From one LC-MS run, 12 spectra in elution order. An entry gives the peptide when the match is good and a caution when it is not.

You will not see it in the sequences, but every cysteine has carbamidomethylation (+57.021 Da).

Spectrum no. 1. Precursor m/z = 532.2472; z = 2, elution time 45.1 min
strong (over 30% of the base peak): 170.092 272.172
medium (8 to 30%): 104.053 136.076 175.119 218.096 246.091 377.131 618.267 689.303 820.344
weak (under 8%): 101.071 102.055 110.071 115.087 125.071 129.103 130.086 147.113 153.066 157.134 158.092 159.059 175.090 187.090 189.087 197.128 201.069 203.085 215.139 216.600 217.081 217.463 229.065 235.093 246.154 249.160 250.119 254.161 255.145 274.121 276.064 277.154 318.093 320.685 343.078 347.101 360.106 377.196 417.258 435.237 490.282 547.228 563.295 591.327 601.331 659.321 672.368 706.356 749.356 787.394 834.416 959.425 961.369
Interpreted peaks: 175.119 = y1 | 246.154 = y2 | 377.196 = y3 | 490.282 = y4 | 591.327 = y5 | 706.356 = y6 | 834.416 = y7 | 158.092 = y1-NH3 | 101.071 = imm Q | 104.053 = imm M
Peptide call: NDQDTLMAR, 90%
Calculated monoisotopic mass: 1062.4764 Da | Precursor error: +3.2 ppm | Explained intensity: 10%
Probable co-eluting peptide: NMMAACDPR (2+), giving 246.091 = b2 | 272.172 = y2 | 377.131 = b3 | 547.228 = y4 | 618.267 = y5 | 689.303 = y6 | 820.344 = y7

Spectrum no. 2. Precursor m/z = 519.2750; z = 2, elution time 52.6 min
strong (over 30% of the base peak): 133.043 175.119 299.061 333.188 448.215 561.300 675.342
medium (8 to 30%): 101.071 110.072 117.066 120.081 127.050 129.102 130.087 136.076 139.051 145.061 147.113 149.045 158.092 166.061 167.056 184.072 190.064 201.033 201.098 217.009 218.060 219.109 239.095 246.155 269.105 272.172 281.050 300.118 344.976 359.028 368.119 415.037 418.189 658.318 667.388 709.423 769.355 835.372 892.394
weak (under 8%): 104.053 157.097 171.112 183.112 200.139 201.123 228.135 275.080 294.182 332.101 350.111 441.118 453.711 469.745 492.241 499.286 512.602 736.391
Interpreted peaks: 175.119 = y1 | 246.155 = y2 | 667.388 = y7 | 300.118 = b3 | 158.092 = y1-NH3 | 157.097 = a2
Peptide call: SPDAPGGLPAR, 60%

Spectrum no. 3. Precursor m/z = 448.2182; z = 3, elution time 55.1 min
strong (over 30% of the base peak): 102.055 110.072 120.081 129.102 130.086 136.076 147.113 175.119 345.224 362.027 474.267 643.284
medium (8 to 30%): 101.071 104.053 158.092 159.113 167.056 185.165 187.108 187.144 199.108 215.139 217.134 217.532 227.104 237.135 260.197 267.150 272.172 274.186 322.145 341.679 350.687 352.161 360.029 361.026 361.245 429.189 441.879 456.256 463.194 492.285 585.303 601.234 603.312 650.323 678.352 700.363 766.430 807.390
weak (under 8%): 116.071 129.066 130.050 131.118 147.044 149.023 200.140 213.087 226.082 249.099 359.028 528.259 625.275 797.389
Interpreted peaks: 175.119 = y1 | 274.186 = y2 | 345.224 = y3 | 474.267 = y4 | 603.312 = y5 | 700.363 = y6 | 350.687 = y6++ | 429.189 = b3 | 528.259 = b4 | 643.284 = b5 | 322.145 = b5++ | 158.092 = y1-NH3 | 456.256 = y4-H2O | 585.303 = y5-H2O | 341.679 = y6-H2O++ | 797.389 = y7-H2O | 625.275 = b5-H2O | 352.161 = HVD internal | 101.071 = imm Q | 102.055 = imm E | 110.072 = imm H | 136.076 = imm Y
Peptide call: YQHVDPEEAVR, 99%
Calculated monoisotopic mass: 1341.6313 Da | Precursor error: +1.1 ppm | Explained intensity: 43%

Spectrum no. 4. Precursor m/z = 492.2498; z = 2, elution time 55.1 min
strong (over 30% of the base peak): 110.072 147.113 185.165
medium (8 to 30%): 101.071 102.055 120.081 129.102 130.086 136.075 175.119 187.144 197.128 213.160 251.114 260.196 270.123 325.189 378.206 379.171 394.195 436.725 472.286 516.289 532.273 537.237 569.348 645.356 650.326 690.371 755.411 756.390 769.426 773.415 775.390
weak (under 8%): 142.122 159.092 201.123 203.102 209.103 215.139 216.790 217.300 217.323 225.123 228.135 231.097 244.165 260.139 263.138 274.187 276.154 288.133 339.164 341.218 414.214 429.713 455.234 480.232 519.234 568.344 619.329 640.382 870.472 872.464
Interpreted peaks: 175.119 = y1 | 274.187 = y2 | 516.289 = y4 | 872.464 = y7 | 225.123 = b2 | 339.164 = b3 | 197.128 = a2 | 101.071 = imm Q | 102.055 = imm E
Peptide call: [-17.0265]-QLNENQVR, 90%
Calculated monoisotopic mass: 982.4832 Da | Precursor error: +1.9 ppm | Explained intensity: 13%

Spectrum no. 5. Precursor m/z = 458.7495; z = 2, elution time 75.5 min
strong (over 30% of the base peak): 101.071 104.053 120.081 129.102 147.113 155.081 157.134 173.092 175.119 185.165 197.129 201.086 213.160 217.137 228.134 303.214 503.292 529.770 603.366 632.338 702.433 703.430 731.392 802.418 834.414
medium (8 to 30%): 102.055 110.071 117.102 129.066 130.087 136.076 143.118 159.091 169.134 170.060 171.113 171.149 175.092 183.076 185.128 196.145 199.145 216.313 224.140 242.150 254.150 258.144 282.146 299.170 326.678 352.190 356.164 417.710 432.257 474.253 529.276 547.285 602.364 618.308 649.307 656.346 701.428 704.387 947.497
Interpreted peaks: 147.113 = y1 | 432.257 = y3 | 503.292 = y4 | 228.134 = b2 | 299.170 = b3 | 129.102 = y1-H2O | 130.087 = y1-NH3 | 258.144 = y2-H2O | 282.146 = b3-NH3 | 101.071 = a1 | 102.055 = imm E
Peptide call: QVADAREK, 90%
Calculated monoisotopic mass: 915.4774 Da | Precursor error: +7.7 ppm | Explained intensity: 17%

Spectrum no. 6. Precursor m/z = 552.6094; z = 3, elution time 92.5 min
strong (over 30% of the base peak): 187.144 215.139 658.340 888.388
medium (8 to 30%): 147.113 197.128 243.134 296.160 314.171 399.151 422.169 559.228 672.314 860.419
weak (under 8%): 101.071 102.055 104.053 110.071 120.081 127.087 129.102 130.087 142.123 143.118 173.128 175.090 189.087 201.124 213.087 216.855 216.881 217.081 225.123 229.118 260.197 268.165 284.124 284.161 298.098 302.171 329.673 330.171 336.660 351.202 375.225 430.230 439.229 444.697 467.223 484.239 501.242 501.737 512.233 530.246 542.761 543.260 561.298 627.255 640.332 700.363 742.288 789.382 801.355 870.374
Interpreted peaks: 147.113 = y1 | 700.363 = y6 | 229.118 = b2 | 129.102 = y1-H2O | 130.087 = y1-NH3 | 201.124 = a2 | 330.171 = a3 | 102.055 = imm E | 110.071 = imm H
Peptide call: VEELEENISHLSEK, 60%

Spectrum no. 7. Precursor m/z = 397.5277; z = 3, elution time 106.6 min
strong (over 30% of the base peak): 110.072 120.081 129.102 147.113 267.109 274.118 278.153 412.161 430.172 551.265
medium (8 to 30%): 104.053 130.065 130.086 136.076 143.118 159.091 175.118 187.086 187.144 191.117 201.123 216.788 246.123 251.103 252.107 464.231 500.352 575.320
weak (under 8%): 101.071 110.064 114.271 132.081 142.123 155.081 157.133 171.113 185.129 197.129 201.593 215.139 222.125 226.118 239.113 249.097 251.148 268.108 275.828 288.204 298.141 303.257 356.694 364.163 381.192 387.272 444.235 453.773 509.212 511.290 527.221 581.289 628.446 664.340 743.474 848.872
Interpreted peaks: 147.113 = y1 | 278.153 = y2 | 464.231 = y3 | 551.265 = y4 | 664.340 = y5 | 267.109 = b2 | 430.172 = b3 | 527.221 = b4 | 129.102 = y1-H2O | 130.086 = y1-NH3 | 249.097 = b2-H2O | 412.161 = b3-H2O | 509.212 = b4-H2O | 239.113 = a2 | 201.123 = LS internal | 246.123 = SW-CO internal | 274.118 = SW internal | 104.053 = imm M | 110.072 = imm H | 136.076 = imm Y | 159.091 = imm W
Peptide call: HEYPLSWMK, 99%
Calculated monoisotopic mass: 1189.5590 Da | Precursor error: +1.9 ppm | Explained intensity: 62%

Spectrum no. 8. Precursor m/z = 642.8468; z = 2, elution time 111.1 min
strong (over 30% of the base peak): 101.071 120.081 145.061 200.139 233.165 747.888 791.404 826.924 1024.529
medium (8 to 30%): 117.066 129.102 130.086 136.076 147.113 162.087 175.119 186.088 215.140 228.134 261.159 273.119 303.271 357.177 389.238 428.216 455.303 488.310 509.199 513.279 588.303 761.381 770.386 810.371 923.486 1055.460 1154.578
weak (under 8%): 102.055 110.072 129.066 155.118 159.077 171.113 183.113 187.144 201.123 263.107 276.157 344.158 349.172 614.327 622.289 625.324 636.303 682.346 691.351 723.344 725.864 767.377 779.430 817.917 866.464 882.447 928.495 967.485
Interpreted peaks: 147.113 = y1 | 276.157 = y2 | 389.238 = y3 | 488.310 = y4 | 779.430 = y6 | 866.464 = y7 | 923.486 = y8 | 1024.529 = y9 | 261.159 = b2 | 129.102 = y1-H2O | 130.086 = y1-NH3 | 233.165 = a2 | 101.071 = imm Q | 102.055 = imm E | 120.081 = imm F | 136.076 = imm Y
Peptide call: FLTGSYQVLEK, 99%
Calculated monoisotopic mass: 1283.6762 Da | Precursor error: +2.3 ppm | Explained intensity: 41%
Probable co-eluting peptide: NLEAVETLGSTSTICSDK (3+), giving 228.134 = b2 | 349.172 = y3 | 357.177 = b3 | 428.216 = b4 | 509.199 = y4 | 622.289 = y5 | 810.371 = y7

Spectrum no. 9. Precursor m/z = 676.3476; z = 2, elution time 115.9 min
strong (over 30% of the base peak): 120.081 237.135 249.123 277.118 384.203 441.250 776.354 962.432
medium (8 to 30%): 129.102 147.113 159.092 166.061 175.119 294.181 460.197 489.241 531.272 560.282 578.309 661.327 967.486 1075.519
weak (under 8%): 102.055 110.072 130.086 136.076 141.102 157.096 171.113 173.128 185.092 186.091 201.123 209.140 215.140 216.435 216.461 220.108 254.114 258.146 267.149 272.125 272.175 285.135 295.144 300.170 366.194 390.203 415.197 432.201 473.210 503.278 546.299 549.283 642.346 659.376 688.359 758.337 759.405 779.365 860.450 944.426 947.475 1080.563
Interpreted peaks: 175.119 = y1 | 688.359 = y6 | 759.405 = y7 | 860.450 = y8 | 947.475 = y9 | 171.113 = b2 | 258.146 = b3 | 102.055 = imm E | 120.081 = imm F
Peptide call: LGSFSTAAEELAR, 90%
Calculated monoisotopic mass: 1350.6779 Da | Precursor error: +2.0 ppm | Explained intensity: 9%
Probable co-eluting peptide: FEIWDTAGQER (2+), giving 277.118 = b2 | 390.203 = b3 | 489.241 = y4 | 560.282 = y5 | 661.327 = y6 | 776.354 = y7 | 962.432 = y8 | 1075.519 = y9

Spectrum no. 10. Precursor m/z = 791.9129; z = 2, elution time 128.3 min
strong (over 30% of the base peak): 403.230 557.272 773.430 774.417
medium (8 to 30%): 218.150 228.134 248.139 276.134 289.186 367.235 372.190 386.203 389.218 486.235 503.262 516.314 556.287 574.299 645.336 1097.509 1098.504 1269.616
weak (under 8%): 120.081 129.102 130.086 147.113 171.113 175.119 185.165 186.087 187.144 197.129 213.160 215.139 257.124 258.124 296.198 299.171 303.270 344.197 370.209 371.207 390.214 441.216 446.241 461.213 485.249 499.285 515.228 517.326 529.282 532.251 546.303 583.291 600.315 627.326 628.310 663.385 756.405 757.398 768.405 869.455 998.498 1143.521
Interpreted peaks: 175.119 = y1 | 768.405 = y6 | 869.455 = y7 | 998.498 = y8 | 1269.616 = y11 | 215.139 = b2 | 197.129 = b2-H2O | 296.198 = b3-H2O | 187.144 = a2
Peptide call: LTVDGVETYMVVTR, 90%
Calculated monoisotopic mass: 1581.8072 Da | Precursor error: +2.5 ppm | Explained intensity: 8%

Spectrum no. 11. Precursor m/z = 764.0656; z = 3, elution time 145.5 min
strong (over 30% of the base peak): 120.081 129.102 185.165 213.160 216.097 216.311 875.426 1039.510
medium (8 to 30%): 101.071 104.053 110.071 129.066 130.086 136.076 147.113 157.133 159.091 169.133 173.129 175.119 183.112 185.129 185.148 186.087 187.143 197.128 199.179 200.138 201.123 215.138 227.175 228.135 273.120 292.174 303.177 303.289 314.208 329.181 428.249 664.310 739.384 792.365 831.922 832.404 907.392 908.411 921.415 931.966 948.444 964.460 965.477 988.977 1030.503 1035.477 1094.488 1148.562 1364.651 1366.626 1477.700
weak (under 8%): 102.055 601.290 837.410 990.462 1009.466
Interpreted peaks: 175.119 = y1 | 303.177 = y2 | 664.310 = y5 | 792.365 = y6 | 907.392 = y7 | 1035.477 = y8 | 1148.562 = y9 | 1364.651 = y11 | 875.426 = y15++ | 931.966 = y16++ | 988.977 = y17++ | 1039.510 = y18++ | 213.160 = b2 | 314.208 = b3 | 428.249 = b4 | 1030.503 = y18-H2O++ | 185.165 = a2 | 173.129 = VT-CO internal | 183.112 = VT-H2O internal | 186.087 = GQ internal | 200.138 = NL-CO internal | 201.123 = VT internal | 216.097 = TN internal | 228.135 = NL internal | 273.120 = SGQ internal | 329.181 = TNL internal | 101.071 = imm Q | 102.055 = imm E | 104.053 = imm M
Peptide call: LVTNLSGQLSELKDQMTEQR, 99%
Calculated monoisotopic mass: 2289.1635 Da | Precursor error: +5.0 ppm | Explained intensity: 52%

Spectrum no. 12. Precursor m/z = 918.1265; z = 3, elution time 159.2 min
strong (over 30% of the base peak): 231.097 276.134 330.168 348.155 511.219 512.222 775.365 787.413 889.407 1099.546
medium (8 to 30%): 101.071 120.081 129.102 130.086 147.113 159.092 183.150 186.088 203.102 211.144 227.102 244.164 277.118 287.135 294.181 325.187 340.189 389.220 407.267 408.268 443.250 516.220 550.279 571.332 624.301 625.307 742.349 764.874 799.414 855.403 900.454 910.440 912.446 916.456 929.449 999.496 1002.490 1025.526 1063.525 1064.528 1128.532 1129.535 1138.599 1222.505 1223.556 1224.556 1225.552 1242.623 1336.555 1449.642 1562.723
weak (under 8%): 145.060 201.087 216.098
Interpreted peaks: 147.113 = y1 | 244.164 = y2 | 775.365 = y7 | 889.407 = y8 | 1002.490 = y9 | 1099.546 = y10 | 550.279 = y10++ | 231.097 = b2 | 330.168 = b3 | 443.250 = b4 | 799.414 = b7 | 1138.599 = b10 | 129.102 = y1-H2O | 130.086 = y1-NH3 | 203.102 = a2 | 912.446 = precursor-NH3+++ | 325.187 = PIN internal | 340.189 = PEI internal | 101.071 = imm Q | 159.092 = imm W
Peptide call: TEVLLDQPEIWGSGQPINPSMESPK, 99%
Calculated monoisotopic mass: 2751.3425 Da | Precursor error: +5.5 ppm | Explained intensity: 37%
Probable co-eluting peptide: AYHEQLSVAEITNACFEPANQMVK (3+), giving 742.349 = b6 | 787.413 = y7 | 916.456 = y8 | 999.496 = b9 | 1063.525 = y9 | 1128.532 = b10 | 1223.556 = y10

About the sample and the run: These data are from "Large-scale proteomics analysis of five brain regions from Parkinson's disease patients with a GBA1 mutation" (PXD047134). Organism of origin: Homo sapiens. Conditions of this sample: material: brain tissue; clinical group: control. Digestion enzyme: trypsin. Run on Q Exactive HF, fragmented with HCD.